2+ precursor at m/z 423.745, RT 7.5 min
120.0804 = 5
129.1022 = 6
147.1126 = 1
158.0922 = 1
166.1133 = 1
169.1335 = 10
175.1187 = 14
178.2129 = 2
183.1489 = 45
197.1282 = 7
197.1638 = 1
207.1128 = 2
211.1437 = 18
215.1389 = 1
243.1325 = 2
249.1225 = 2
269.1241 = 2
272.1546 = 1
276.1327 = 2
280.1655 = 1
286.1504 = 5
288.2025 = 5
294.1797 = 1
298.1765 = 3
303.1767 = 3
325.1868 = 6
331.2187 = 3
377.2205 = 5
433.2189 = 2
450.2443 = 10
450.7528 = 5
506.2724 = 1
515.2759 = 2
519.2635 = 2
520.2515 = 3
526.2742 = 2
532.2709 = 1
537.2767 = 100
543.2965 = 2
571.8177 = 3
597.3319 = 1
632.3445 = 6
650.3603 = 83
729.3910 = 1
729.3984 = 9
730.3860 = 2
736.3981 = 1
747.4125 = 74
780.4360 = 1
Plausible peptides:
- VPLSFQR, 0.99
Modifications: none
Calculated monoisotopic mass: 845.4759 Da
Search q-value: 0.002
Observed mass: 845.475 Da
Stretches of unproven order: none
Matched peaks: 120.0804 F immonium; 158.0922 y1-NH3; 169.1335 a2; 175.1187 y1; 183.1489 internal-PL-CO; 197.1282 b2; 211.1437 internal-PL; 276.1327 internal-FQ; 280.1655 internal-PLS-H2O; 286.1504 y2-NH3; 298.1765 internal-PLS; 303.1767 y2; 433.2189 y3-NH3; 450.2443 y3; 519.2635 y4-H2O; 520.2515 y4-NH3; 537.2767 y4; 632.3445 y5-H2O; 650.3603 y5; 729.3984 y6-H2O; 730.3860 y6-NH3; 747.4125 y6

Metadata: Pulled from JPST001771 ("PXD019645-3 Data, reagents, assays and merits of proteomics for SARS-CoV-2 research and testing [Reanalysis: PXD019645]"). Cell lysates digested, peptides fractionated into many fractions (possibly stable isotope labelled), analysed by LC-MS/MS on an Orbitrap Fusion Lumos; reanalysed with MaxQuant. Enzyme used for proteolysis: trypsin. Mass spectrometer: Orbitrap Fusion Lumos.